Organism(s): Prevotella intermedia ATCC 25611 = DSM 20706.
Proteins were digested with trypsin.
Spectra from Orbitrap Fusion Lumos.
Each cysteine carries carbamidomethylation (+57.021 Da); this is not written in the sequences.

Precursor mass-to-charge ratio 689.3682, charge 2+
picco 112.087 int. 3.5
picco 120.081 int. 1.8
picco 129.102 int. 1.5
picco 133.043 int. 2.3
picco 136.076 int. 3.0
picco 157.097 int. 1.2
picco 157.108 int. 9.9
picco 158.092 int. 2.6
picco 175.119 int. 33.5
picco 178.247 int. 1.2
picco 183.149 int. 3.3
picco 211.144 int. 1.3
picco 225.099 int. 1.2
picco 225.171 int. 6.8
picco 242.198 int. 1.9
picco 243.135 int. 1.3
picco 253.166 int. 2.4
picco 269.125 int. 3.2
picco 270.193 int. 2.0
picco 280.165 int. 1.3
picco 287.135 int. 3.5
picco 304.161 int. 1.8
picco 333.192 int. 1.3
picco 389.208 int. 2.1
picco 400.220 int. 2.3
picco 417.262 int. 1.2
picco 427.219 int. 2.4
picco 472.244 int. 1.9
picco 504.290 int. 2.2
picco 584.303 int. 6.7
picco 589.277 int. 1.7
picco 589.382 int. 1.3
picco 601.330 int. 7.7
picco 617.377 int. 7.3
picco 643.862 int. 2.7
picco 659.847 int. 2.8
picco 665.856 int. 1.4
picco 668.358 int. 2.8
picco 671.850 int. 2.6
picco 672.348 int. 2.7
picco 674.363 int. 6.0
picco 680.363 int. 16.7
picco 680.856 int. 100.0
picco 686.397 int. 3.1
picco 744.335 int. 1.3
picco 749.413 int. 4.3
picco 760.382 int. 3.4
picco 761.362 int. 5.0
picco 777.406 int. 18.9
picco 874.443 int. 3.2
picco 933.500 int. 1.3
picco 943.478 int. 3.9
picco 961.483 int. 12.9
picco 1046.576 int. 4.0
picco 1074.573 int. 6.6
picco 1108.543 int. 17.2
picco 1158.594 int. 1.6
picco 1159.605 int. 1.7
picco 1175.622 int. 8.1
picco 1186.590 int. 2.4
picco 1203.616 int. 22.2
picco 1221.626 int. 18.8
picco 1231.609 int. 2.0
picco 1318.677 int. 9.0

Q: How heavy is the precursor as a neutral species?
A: That works out to 1376.722 Da: (m/z − 1.00728) × 2.

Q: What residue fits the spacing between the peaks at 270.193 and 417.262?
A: Measured gap 147.069 versus residue mass 147.068: a match to phenylalanine (F).

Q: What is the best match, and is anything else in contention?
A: {"RIFSLCPSLER": "99%"}

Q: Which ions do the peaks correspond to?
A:
* 175.12 = y1
* 304.16 = y2
* 601.33 = y5
* 761.36 = y6
* 874.44 = y7
* 1108.54 = y9
* 1221.63 = y10
* 270.19 = b2
* 417.26 = b3
* 504.29 = b4
* 617.38 = b5
* 777.41 = b6
* 389.21 = b6^2
* 961.48 = b8
* 1074.57 = b9
* 1203.62 = b10
* 157.11 = y1-H2O
* 158.09 = y1-NH3
* 287.14 = y2-NH3
* 400.22 = y3-NH3
* 584.30 = y5-NH3
* 744.34 = y6-NH3
* 253.17 = b2-NH3
* 760.38 = b6-NH3
* 943.48 = b8-H2O
* 472.24 = b8-H2O^2
* 1186.59 = b10-NH3
* 242.20 = a2
* 589.38 = a5
* 749.41 = a6
* 933.50 = a8
* 1046.58 = a9
* 1175.62 = a10
* 680.36 = parent-H2O^2
* 680.86 = parent-NH3^2
* 243.14 = internal LE
* 427.22 = internal PSLE
* 112.09 = imm R-NH3
* 120.08 = imm F
* 133.04 = imm C(cam)

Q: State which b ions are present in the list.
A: b2, b3, b4, b5, b6, b8, b9 and b10.

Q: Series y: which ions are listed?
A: y1, y2, y5, y6, y7, y9 and y10.

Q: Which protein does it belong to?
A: Long-chain fatty acid--CoA ligase (CTI18_02570, A0A2G8IA38), residues 125 to 135 (shared; other genes: 12).

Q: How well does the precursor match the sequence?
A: With a calculated m/z of 689.3690, the error comes to -1.2 ppm.